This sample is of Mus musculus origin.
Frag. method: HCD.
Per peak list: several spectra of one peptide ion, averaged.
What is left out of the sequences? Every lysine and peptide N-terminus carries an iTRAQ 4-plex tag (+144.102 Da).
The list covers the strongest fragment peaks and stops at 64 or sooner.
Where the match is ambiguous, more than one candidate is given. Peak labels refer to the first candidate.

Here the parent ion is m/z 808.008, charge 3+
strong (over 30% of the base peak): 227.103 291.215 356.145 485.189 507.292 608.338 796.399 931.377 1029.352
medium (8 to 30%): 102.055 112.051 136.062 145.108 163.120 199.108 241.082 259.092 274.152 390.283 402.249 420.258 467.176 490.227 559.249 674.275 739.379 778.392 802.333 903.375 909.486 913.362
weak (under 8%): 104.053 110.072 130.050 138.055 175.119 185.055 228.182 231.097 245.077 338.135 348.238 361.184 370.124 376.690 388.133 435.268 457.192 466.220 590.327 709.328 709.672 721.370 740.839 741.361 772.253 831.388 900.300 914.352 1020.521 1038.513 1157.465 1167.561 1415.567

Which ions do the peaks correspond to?
y1 = 291.215 | y2 = 420.258 | y3 = 507.292 | y4 = 608.338 | y5 = 739.379 | y6 = 796.399 | y7 = 909.486 | y9 = 1167.561 | b1 = 274.152 | b2 = 361.184 | b3 = 490.227 | b5 = 772.253 | b7 = 1029.352 | y2-H2O = 402.249 | y4-H2O = 590.327 | y5-H2O = 721.370 | y6-H2O = 778.392 | y8-H2O = 1020.521 | b4-H3PO4 = 559.249 | b5-H3PO4 = 674.275 | b7-H3PO4 = 931.377 | b9-H3PO4 = 1157.465 | b11-H3PO4 = 1415.567 | p-NH3 3+ = 802.333 | int. EP-CO = 199.108 | int. EP = 227.103 | int. EE-CO = 231.097 | int. EE-H2O = 241.082 | int. EE = 259.092 | int. EPE-H2O = 338.135 | int. EPE = 356.145 | int. EEE-H2O = 370.124 | int. EEE = 388.133 | int. EPEE = 485.189 | imm E = 102.055 | imm M = 104.053 | cleaved tag = 145.108

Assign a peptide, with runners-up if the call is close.
ESES[Phospho]DQEPEEEIGMTSEK - 0.98

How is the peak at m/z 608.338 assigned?
Ion y4 is the peak at m/z 608.338: the last 4 residues (TSEK), charge 1+.

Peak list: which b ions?
b1, b2, b3, b5 and b7.

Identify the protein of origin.
Ankyrin-2 (Ank2, Q8C8R3), residues 1425 to 1442.

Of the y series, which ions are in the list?
y1, y2, y3, y4, y5, y6, y7 and y9.